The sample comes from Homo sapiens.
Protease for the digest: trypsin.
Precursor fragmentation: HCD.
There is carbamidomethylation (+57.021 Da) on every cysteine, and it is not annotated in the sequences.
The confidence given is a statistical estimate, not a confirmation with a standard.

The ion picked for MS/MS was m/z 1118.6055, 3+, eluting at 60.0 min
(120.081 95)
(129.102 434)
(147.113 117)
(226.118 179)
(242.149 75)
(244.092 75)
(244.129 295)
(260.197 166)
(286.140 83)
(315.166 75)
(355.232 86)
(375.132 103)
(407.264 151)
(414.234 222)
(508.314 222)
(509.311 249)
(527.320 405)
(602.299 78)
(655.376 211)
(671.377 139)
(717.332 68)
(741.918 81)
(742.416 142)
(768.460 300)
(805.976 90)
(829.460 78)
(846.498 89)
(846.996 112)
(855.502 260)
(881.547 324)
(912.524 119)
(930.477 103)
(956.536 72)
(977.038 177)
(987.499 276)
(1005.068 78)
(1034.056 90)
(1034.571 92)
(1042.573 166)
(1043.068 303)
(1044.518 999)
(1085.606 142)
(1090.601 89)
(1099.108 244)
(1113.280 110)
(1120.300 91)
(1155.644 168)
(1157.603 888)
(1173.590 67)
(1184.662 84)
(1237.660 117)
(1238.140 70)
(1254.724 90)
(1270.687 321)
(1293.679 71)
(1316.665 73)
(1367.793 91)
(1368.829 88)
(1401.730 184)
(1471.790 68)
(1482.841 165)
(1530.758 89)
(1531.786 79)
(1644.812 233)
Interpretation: VADKIQLIKNMLDKVNEMIIGGGMAYTFLK (99%)
Chemical formula: C151H253N37O42S3 | Bonds covered: 24 of 29 | Precursor neutral mass: 3352.795 Da
Labelled peaks: F immonium (120.081), y1-H2O (129.102), y1 (147.113), internal-IQ (242.149), internal-NE (244.092), internal-DK (244.129), y2 (260.197), b3 (286.140), internal-ADK (315.166), internal-IQL (355.232), internal-NEM (375.132), y3 (407.264), b4 (414.234), y4 (508.314), b5-H2O (509.311), b5 (527.320), b6 (655.376), y5 (671.377), b13^2 (741.918), y6 (742.416), b7 (768.460), b14^2 (805.976), b15-H2O^2 (846.498), b15-NH3^2 (846.996), b15^2 (855.502), b8 (881.547), b16^2 (912.524), y8 (930.477), b17^2 (977.038), y9 (987.499), b18-NH3^2 (1034.056), b18^2 (1042.573), b18^2 iso1 (1043.068), y10 (1044.518), b19-NH3^2 (1090.601), b19^2 (1099.108), b20^2 (1155.644), y11 (1157.603), b11 (1254.724), y12 (1270.687), y23^2 (1293.679), b12 (1367.793), y13 (1401.730), b13 (1482.841), y14 (1530.758), y15 (1644.812)